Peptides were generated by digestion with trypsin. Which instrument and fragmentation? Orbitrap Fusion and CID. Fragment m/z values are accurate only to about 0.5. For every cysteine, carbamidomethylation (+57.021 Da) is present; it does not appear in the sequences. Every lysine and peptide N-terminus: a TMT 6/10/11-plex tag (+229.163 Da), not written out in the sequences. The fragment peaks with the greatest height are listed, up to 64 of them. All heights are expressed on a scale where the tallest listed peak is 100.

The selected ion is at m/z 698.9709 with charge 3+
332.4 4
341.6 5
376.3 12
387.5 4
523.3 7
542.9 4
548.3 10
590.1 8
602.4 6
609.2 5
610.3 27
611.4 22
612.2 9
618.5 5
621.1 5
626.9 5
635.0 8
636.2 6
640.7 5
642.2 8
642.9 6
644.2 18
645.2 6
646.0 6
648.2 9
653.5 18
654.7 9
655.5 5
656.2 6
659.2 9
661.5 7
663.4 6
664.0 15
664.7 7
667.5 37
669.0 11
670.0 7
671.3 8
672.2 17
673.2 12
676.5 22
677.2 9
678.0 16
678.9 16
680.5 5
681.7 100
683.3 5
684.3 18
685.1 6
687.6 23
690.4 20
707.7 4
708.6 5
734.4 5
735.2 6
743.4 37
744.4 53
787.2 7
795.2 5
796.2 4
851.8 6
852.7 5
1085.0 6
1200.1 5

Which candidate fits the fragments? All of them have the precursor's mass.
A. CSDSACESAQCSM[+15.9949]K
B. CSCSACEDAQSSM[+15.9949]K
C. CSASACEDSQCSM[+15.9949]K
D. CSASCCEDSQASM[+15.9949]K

Result: D, CSASCCEDSQASM[+15.9949]K.

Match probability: 99%
Annotation: 376.3 -> y1 | 523.3 -> y2 | 542.9 -> b7²⁺ | 548.3 -> b3 | 610.3 -> y3 | 635.0 -> b9-H2O²⁺ | 644.2 -> b9²⁺ | 663.4 -> y4-H2O | 681.7 -> y4 | 743.4 -> b11²⁺